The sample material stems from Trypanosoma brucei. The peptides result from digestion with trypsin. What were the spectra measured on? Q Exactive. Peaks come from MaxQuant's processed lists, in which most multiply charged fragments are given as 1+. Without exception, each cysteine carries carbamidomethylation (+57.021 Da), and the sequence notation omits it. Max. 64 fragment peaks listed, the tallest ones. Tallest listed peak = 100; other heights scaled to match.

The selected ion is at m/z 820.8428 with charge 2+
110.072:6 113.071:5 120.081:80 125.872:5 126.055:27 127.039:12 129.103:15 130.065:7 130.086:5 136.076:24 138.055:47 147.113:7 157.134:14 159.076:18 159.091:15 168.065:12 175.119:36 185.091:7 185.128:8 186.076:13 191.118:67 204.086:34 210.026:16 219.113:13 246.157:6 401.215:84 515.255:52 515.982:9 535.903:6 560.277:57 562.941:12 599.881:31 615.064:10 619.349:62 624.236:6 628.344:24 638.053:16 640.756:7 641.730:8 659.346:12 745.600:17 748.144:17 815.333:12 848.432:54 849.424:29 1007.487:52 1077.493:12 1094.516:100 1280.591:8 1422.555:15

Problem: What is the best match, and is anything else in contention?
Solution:
- AFDDDNDGYINPER: 99%

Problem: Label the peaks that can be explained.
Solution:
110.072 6 ?
113.071 5 ?
120.081 80 imm F
125.872 5 ?
126.055 27 ?
127.039 12 ?
129.103 15 ?
130.065 7 ?
130.086 5 ?
136.076 24 imm Y
138.055 47 ?
147.113 7 ?
157.134 14 ?
159.076 18 ?
159.091 15 ?
168.065 12 ?
175.119 36 y1
185.091 7 ?
185.128 8 ?
186.076 13 ?
191.118 67 a2
204.086 34 ?
210.026 16 ?
219.113 13 b2
246.157 6 ?
401.215 84 y3
515.255 52 y4
515.982 9 ?
535.903 6 ?
560.277 57 ?
562.941 12 ?
599.881 31 ?
615.064 10 ?
619.349 62 ?
624.236 6 ?
628.344 24 y5
638.053 16 ?
640.756 7 ?
641.730 8 ?
659.346 12 ?
745.600 17 ?
748.144 17 ?
815.333 12 ?
848.432 54 y7
849.424 29 ?
1007.487 52 ?
1077.493 12 y9
1094.516 100 ?
1280.591 8 ?
1422.555 15 y12

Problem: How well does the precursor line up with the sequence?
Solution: The theoretical m/z is 820.8448, which gives an error of -2.4 ppm.

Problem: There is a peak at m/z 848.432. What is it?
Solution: The peak at m/z 848.432 belongs to y7, i.e. the last 7 residues (GYINPER), charge 1+.

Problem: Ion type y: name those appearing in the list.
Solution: y1, y3, y4, y5, y7, y9 and y12.